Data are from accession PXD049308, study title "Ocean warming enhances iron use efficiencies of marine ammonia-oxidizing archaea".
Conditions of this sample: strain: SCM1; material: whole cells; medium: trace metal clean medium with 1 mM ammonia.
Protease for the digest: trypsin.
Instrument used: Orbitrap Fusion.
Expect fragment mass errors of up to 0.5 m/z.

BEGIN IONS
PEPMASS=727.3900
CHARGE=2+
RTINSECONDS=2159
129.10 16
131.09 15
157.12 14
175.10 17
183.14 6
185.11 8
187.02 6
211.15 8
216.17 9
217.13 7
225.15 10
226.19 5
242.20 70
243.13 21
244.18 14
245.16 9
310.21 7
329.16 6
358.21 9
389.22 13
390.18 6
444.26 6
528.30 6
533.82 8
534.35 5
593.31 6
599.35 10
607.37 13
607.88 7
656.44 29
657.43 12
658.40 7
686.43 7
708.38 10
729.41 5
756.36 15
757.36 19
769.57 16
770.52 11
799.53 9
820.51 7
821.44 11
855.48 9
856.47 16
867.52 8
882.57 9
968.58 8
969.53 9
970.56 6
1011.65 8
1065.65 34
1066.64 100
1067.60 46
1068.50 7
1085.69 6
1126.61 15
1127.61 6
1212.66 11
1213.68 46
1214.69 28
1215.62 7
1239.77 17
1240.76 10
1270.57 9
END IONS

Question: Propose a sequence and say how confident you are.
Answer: IQFPLVYTTTDR (0.99)

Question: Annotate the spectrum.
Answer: {"175.10": "y1", "593.31": "y5", "756.36": "y6", "855.48": "y7", "968.58": "y8", "1065.65": "y9", "1212.66": "y10", "242.20": "b2", "389.22": "b3", "599.35": "b5", "157.12": "y1-H2O", "225.15": "b2-NH3"}

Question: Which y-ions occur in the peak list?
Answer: y1, y5, y6, y7, y8, y9 and y10.

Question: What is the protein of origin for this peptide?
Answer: phenylalanine--tRNA ligase (Nmar_1488, A9A4T0), residues 145 to 156.